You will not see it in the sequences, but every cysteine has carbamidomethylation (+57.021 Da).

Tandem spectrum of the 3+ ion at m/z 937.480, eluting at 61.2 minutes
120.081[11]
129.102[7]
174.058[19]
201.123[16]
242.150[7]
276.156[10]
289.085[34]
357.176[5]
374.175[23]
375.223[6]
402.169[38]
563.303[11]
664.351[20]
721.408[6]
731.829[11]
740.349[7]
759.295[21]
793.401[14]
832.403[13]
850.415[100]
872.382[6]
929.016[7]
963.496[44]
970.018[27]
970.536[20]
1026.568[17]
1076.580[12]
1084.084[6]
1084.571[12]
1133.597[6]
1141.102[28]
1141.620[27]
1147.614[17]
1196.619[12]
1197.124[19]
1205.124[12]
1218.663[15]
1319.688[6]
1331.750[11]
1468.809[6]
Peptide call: [Acetyl]-MDLQNDLGQTALHLAAILGETSTVEK
How sure: secure
PTMs: acetylation on the N-terminus
Molecular formula: C120H200N32O43S
Taxon: Homo sapiens
Neutral mass: 2809.418 Da
Ion assignments:
276.156 → y2
375.223 → y3
563.303 → y5
664.351 → y6
793.401 → y7
850.415 → y8
963.496 → y9
1076.580 → y10
1147.614 → y11
1218.663 → y12
1331.750 → y13
1468.809 → y14
970.018 → y19²⁺
1026.568 → y20²⁺
1084.084 → y21²⁺
1141.102 → y22²⁺
1205.124 → y23²⁺
174.058 → b1
289.085 → b2
402.169 → b3
759.295 → b6
872.382 → b7
740.349 → b13²⁺
832.403 → b15²⁺
129.102 → y1-H2O
1196.619 → y23-NH3²⁺
731.829 → b13-NH3²⁺
374.175 → a3
201.123 → internal-TV
242.150 → internal-LQ
357.176 → internal-DLQ
1197.124 → y23-NH3²⁺ isotope

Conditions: Sample: Homo sapiens. Tandem mass spectra were obtained by HCD.